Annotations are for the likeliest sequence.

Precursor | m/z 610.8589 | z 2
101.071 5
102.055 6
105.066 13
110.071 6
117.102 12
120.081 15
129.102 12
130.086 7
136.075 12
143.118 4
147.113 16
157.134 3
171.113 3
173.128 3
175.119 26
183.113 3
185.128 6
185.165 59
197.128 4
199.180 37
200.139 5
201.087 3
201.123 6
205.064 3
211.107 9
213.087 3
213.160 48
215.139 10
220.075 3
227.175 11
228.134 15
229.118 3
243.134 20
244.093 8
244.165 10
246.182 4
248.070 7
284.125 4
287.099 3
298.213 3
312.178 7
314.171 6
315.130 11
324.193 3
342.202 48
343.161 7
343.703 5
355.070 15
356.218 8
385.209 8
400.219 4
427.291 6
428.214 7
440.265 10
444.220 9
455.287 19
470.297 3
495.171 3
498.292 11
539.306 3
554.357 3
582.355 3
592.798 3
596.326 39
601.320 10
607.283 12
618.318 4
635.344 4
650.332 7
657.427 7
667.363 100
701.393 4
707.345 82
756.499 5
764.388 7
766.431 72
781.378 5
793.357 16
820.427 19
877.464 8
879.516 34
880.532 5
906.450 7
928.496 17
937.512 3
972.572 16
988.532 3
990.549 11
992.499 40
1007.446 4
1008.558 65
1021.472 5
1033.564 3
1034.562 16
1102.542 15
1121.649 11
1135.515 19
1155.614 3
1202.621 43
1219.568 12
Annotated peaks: [(175.119, "y(1) +R"), (312.178, "y(2) +H"), (539.306, "y(4) +NI"), (596.326, "y(5) +G"), (667.363, "y(6) +A"), (766.431, "y(7) +V"), (879.516, "y(8) +L"), (440.265, "y(8)^2"), (1008.558, "y(9) +E"), (1121.649, "y(10) +L"), (213.160, "b(2) +VL"), (342.202, "b(3) +E"), (455.287, "b(4) +L"), (554.357, "b(5) +V"), (650.332, "y(6)-NH3"), (990.549, "y(9)-H2O"), (324.193, "b(3)-H2O"), (185.165, "a(2)"), (427.291, "a(4)"), (143.118, "internal VA-CO"), (171.113, "internal VA"), (200.139, "internal NI-CO"), (215.139, "internal LE-CO"), (228.134, "internal NI"), (243.134, "internal LE"), (356.218, "internal LEL"), (102.055, "E immonium"), (110.071, "H immonium")]
Best hit: VLELVAGNIHR (near certain)
Mods: none; Elemental formula: C54H93N17O15; Monoisotopic mass: 1219.7037 Da; Precursor mass error: -0.4 ppm; Matched intensity: 48%; Cleavages seen: 9 of 10; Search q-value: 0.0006; Measured neutral mass: 1219.703 Da

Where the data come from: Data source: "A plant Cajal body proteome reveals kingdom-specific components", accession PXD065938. Sample: Nicotiana benthamiana. Sample conditions: material: leaf nuclear fractions and isolated Cajal bodies; extract: fluorescence-activated sorted nuclei and particles, crosslink reversed; method: label-free, Orbitrap Exploris 480, top20 HCD; pooled peak list. Enzyme: trypsin. These are deconvoluted peaks, so an ion of higher charge, the precursor included, can appear at its 1+ m/z.